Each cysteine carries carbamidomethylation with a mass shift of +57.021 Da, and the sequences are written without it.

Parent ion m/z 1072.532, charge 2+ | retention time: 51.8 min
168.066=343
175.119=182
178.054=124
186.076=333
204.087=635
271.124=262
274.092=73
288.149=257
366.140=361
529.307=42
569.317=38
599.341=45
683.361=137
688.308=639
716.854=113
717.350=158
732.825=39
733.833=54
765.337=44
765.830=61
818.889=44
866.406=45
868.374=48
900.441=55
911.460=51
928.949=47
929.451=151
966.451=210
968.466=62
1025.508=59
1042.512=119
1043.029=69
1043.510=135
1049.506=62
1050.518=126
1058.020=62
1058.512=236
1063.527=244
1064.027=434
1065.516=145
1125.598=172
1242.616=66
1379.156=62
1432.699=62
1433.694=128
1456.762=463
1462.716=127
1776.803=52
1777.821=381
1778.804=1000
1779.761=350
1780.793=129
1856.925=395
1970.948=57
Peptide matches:
- MRPSTDTITVMVENSHGLR | 99%
Modified residues: none; Calculated monoisotopic mass: 2143.0514 Da; Bonds covered: 9 of 18; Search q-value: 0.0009
Fragment ions: 175.119 y1 | 271.124 b2-NH3 | 288.149 b2 | 569.317 y5 | 683.361 y6 | 688.308 b6 | 911.460 y8 | 928.949 b17(2+) | 1042.512 y9 | 1043.510 y9 13C | 1063.527 prec-H2O(2+) | 1064.027 prec-NH3(2+) | 1242.616 y11 | 1456.762 y13 | 1856.925 y17

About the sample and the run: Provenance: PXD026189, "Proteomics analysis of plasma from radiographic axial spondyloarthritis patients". Sample source (organism): Homo sapiens. Conditions of this sample: material: depleted plasma; treatment: adalimumab; clinical group: axial spondyloarthritis, non-responder. Protease: trypsin. Instrument | Q Exactive HF.